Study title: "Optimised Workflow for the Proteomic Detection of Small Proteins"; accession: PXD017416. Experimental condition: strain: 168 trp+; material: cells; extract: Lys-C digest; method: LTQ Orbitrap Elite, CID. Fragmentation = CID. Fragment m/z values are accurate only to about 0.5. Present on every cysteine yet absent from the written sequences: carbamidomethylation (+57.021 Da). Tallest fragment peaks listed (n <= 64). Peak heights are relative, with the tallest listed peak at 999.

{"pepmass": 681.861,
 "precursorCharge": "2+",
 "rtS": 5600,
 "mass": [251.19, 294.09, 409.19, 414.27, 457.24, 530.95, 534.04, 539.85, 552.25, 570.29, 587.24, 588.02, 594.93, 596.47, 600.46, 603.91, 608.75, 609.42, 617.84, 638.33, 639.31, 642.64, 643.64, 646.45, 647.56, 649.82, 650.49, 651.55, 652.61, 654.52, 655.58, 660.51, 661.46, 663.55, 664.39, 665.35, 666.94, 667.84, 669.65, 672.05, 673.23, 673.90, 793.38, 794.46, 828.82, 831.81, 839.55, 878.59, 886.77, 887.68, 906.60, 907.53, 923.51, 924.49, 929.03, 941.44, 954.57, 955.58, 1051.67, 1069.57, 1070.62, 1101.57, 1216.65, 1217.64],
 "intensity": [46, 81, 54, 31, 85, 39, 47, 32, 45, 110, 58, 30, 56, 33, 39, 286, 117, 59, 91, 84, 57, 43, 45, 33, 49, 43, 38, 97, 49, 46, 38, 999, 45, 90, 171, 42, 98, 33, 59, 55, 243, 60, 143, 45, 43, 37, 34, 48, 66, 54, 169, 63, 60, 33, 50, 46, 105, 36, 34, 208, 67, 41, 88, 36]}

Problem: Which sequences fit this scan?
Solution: [Carbamyl]-LHYIIRDFDK
Probability: 90%

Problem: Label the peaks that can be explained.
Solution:
  409.19 y3 +FDK
  793.38 y6 +IRD
  906.60 y7 +I
  1069.57 y8 +Y
  603.91 y9^2 +H
  294.09 b2 +[Carbamyl]-LH
  457.24 b3 +Y
  570.29 b4 +I
  839.55 b6 +IR
  954.57 b7 +D
  1101.57 b8 +F
  1216.65 b9 +D
  608.75 b9^2
  552.25 b4-H2O
  794.46 y6+i
  907.53 y7+i
  955.58 b7+i
  1070.62 y8+i
  1217.64 b9+i

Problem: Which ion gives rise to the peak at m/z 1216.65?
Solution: Peak m/z 1216.65 -> b9: the first 9 residues (LHYIIRDFD), charge 1+.

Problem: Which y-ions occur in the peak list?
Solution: y3, y6, y7, y8 and y9.

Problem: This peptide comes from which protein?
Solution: Peptidase T (pepT, P55179), residues 278 to 287.

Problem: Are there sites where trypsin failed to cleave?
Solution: No cut occurred after R6, so the count is 1.